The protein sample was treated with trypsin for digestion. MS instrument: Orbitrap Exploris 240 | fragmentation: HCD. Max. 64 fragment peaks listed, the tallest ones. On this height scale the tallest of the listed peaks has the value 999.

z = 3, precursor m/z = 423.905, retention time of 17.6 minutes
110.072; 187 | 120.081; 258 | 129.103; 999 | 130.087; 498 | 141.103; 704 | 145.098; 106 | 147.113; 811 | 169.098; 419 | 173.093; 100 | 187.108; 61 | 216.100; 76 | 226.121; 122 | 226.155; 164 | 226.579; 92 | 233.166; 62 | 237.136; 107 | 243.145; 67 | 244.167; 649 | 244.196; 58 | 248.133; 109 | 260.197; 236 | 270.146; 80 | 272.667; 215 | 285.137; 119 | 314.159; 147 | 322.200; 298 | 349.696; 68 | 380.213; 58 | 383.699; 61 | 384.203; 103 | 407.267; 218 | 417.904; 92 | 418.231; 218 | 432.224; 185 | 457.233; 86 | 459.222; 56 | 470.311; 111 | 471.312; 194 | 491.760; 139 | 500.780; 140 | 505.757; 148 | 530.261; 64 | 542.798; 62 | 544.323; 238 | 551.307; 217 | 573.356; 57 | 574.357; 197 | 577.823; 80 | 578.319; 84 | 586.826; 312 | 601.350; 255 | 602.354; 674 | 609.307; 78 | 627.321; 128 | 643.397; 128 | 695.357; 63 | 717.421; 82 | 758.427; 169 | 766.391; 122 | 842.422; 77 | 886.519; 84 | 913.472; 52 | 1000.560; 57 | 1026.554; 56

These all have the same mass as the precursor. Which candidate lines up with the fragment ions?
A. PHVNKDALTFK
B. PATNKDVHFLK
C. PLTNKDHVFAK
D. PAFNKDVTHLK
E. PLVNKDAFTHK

Answer: B

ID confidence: 99%
Fragment assignments: 110.072 [Imm-H], 120.081 [Imm-F], 129.103 [y1-18], 130.087 [y1-17], 141.103 [a2], 145.098 [int(AT-28)], 147.113 [y1], 169.098 [b2], 173.093 [int(AT)], 216.100 [int(TN)], 237.136 [int(VH)], 243.145 [int(NK)], 248.133 [b5-17^2], 260.197 [y2], 270.146 [b3], 272.667 [y4^2], 285.137 [int(HF)], 314.159 [b6^2], 322.200 [y5^2], 384.203 [int(VHF)], 407.267 [y3], 417.904 [precursor-18^3], 418.231 [precursor-17^3], 432.224 [b8^2], 459.222 [int(TNKD)], 500.780 [y8^2], 505.757 [b9^2], 542.798 [y9-17^2], 544.323 [y4], 551.307 [y9^2], 577.823 [y10-18^2], 578.319 [y10-17^2], 586.826 [y10^2], 609.307 [b6-18], 643.397 [y5], 758.427 [y6], 886.519 [y7], 1000.560 [y8]